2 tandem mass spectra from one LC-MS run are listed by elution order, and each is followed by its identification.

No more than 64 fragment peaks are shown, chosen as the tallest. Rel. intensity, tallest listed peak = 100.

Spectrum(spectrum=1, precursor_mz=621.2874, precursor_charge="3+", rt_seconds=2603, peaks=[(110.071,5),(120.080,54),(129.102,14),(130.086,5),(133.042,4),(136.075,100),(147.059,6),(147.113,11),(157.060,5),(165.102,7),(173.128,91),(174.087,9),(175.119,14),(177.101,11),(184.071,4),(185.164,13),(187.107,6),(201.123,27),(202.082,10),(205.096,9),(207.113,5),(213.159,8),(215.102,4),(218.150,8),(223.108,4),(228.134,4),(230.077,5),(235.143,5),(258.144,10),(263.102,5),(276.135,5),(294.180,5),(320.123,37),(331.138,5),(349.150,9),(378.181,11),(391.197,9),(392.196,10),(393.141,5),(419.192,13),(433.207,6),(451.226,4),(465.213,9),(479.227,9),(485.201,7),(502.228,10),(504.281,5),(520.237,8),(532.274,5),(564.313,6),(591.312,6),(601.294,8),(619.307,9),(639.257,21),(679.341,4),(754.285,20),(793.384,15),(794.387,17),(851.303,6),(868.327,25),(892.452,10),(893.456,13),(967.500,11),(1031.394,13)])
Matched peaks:
147.113	y(1)
218.150	y(2)
378.181	y(3)
465.213	y(4)
639.257	y(5)
754.285	y(6)
868.327	y(7)
1031.394	y(8)
201.123	b(2)
258.144	b(3)
520.237	b(5)
619.307	b(6)
129.102	y(1)-H2O
130.086	y(1)-NH3
851.303	y(7)-NH3
502.228	b(5)-H2O
601.294	b(6)-H2O
173.128	a(2)
591.312	a(6)
177.101	internal-GF-CO
185.164	internal-VI-CO
187.107	internal-DV-CO
202.082	internal-ND-CO
205.096	internal-GF
213.159	internal-VI
215.102	internal-DV
230.077	internal-ND
263.102	internal-FD
320.123	internal-GFD
393.141	internal-YND
419.192	internal-GFDV
433.207	internal-LGFD
120.080	immonium F
133.042	immonium C(cam)
136.075	immonium Y
ID: SLGFDVIVYNDC(pam)SC(cam)AK, 90%
Formula: C80H124N20O27S2 | Intensity explained: 73%

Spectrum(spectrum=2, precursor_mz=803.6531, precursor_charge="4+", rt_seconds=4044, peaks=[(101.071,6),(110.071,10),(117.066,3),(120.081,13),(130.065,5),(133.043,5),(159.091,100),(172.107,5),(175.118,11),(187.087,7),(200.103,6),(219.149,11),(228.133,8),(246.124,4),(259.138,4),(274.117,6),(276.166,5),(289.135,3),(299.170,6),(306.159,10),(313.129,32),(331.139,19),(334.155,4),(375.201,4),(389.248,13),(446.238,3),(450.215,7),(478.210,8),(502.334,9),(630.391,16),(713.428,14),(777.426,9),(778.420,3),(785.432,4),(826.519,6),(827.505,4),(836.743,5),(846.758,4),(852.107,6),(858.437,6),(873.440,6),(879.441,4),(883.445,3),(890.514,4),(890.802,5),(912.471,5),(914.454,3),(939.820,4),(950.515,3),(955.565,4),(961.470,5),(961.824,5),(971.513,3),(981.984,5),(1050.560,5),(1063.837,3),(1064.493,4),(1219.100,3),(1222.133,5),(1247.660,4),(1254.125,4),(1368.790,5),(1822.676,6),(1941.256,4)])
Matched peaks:
175.118	y(1)
276.166	y(2)
389.248	y(3)
502.334	y(4)
630.391	y(5)
777.426	y(6)
890.514	y(7)
1247.660	y(10)
785.432	y(13)^2
981.984	y(16)^2
1254.125	y(21)^2
331.139	b(3)
478.210	b(4)
259.138	y(2)-NH3
713.428	y(6)-CH4SO
1222.133	y(21)-CH4SO^2
313.129	b(3)-H2O
117.066	a(2)
450.215	a(4)
172.107	internal-QA-CO
200.103	internal-QA
228.133	internal-VQ
246.124	internal-SW-CO
274.117	internal-SW
299.170	internal-VQA
306.159	internal-WF-CO
334.155	internal-WF
375.201	internal-FVQ
446.238	internal-FVQA
101.071	immonium Q
110.071	immonium H
120.081	immonium F
133.043	immonium C(cam)
159.091	immonium W
ID: GSWFVQALC(cam)SILEEHGKDLEIM(ox)QILTR plus a sodium ion in place of a proton (+21.982 Da), site not determined, 90%

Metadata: The specimen is from Homo sapiens. Proteins were proteolysed with trypsin. Mass spectrometer: LTQ Orbitrap Velos. Fragmentation method: HCD.